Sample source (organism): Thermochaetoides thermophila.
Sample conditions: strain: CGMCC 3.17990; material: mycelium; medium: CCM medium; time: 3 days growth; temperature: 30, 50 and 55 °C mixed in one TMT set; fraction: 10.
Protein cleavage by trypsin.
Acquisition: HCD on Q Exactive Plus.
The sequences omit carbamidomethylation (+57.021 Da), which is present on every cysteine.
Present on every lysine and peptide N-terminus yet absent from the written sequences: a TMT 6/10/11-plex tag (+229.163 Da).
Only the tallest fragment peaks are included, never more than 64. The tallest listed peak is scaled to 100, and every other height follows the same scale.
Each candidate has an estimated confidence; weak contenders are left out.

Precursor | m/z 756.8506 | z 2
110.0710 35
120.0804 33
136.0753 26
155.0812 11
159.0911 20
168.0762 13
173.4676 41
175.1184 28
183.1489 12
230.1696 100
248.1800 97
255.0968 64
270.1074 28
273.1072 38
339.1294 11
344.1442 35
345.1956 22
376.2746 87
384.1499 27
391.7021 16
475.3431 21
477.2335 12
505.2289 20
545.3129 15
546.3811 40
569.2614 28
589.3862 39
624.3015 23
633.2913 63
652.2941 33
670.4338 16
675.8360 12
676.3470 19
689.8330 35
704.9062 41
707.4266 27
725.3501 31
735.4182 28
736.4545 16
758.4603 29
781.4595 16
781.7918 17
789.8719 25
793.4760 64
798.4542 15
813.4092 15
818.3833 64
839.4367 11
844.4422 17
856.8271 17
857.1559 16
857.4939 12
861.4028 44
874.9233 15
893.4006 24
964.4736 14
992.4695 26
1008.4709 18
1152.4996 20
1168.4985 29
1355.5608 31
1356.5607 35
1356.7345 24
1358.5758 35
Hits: {"DCFPSGVCWR": "99%"}
PTMs: only the fixed ones
Mass error: +0.9 ppm
Explained intensity: 25%
Bonds covered: 7 of 9
Residues the ladder does not order: P4-G6
Explained peaks:
230.1696: tag ion
861.4028: y7+
652.2941: b3+
120.0804: imm. F
1168.4985: y9+
175.1184: y1+
992.4695: b7+
893.4006: b6+
624.3015: a3+
345.1956: b1+
505.2289: b2+
1152.4996: b8+
159.0911: imm. W
1008.4709: y8+
964.4736: a7+
477.2335: a2+